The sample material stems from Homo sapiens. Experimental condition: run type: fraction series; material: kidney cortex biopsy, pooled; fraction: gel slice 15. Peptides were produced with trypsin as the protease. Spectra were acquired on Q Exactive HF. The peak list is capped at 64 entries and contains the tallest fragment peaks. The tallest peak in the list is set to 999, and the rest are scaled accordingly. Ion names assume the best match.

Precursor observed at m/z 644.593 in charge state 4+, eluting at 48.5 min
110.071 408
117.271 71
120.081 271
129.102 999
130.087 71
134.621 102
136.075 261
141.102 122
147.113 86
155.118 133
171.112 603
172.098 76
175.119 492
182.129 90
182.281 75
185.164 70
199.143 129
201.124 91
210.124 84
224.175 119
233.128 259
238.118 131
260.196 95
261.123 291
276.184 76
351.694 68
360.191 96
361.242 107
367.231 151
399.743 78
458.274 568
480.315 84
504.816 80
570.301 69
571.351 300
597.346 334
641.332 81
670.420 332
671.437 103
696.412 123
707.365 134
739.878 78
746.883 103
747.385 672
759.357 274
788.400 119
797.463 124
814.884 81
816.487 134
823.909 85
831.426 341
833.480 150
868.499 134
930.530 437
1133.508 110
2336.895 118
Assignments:
175.119  y1 +R
458.274  y4 +PSV
571.351  y5 +L
670.420  y6 +V
833.480  y7 +Y
930.530  y8 +P
155.118  b1 +(+26.02)-K
570.301  b5
759.357  b14(2+)
814.884  b15-NH3(2+)
360.191  internal PYV
136.075  Imm-Y
Peptide: (+26.02)-KMNLGVGAYRDDNGKPYVLPSVR (prob. 0.25)
Observed mass: 2574.343 Da